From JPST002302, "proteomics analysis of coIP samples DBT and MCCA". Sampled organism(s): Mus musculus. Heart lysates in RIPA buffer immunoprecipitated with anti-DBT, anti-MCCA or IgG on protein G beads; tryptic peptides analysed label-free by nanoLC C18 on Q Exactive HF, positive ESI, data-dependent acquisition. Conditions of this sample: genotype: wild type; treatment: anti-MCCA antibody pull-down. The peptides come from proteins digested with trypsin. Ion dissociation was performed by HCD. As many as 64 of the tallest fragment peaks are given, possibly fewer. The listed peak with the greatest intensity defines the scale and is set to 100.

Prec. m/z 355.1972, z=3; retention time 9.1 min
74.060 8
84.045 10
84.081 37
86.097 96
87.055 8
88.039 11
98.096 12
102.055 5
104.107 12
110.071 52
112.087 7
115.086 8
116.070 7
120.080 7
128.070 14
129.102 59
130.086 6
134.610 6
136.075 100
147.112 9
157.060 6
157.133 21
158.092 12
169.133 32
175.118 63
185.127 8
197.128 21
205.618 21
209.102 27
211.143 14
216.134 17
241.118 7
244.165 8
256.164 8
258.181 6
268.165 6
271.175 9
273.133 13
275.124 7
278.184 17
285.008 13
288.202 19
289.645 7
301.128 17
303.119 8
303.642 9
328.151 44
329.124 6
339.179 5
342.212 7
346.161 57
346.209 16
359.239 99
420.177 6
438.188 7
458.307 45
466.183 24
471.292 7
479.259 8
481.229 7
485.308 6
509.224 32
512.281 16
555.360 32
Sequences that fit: {"AHHYPVALR": 0.99}
Formula: C49H74N16O11 | Precursor mass error: -2.4 ppm | Explained intensity: 67% | From protein: Fas-activated serine/threonine kinase (Fastk, Q9JIX9) | Residues: 73-81 | Organism: Mus musculus | Observed mass: 1062.570 Da | Stretches of unproven order: A1-H2
Fragment assignments: L/I immonium = 86.097, H immonium = 110.071, R-NH3 immonium = 112.087, Y immonium = 136.075, internal AL-CO = 157.133, y1-NH3 = 158.092, internal PV-CO = 169.133, y1 = 175.118, internal AL = 185.127, internal PV = 197.128, b2 = 209.102, internal PVA = 268.165, y2-NH3 = 271.175, internal HY-CO = 273.133, internal HH = 275.124, y5 2+ = 278.184, y2 = 288.202, internal HY = 301.128, b5 2+ = 303.642, b3-H2O = 328.151, y3-NH3 = 342.212, b3 = 346.161, y3 = 359.239, internal HHY = 438.188, y4 = 458.307, a4 = 481.229, b4 = 509.224, y5 = 555.360